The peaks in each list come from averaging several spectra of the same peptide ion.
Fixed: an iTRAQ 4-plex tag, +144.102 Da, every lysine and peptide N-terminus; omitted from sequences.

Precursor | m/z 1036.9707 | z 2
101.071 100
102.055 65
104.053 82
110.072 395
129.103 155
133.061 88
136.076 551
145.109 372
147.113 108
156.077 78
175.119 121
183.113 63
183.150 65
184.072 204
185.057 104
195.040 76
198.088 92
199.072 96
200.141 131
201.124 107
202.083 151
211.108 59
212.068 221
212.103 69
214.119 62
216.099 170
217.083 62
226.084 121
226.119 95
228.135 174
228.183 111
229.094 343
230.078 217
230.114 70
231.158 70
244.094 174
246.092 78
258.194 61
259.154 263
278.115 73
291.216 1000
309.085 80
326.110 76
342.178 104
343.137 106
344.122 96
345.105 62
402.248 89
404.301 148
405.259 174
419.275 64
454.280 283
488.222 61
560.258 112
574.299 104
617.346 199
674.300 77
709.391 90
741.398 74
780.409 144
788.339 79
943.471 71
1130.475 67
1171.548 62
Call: NWDNNNNNYYYYK - confident, 99%
Modifications: only the fixed ones | Elemental formula: C89[13C]6H125N23[15N]2O28 | Matched intensity: 39%
Fragment ions: 136.076: Y immonium, 145.109: whole tag, 231.158: a1+, 259.154: b1+, 291.216: y1+, 343.137: internal NNN, 344.122: internal DNN, 454.280: y2+, 560.258: b3+, 617.346: y3+, 674.300: b4+, 780.409: y4+, 788.339: b5+, 943.471: y5+, 1130.475: b8+, 1171.548: y7+

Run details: The sample originates from Plasmodium falciparum. Fragmentation by HCD.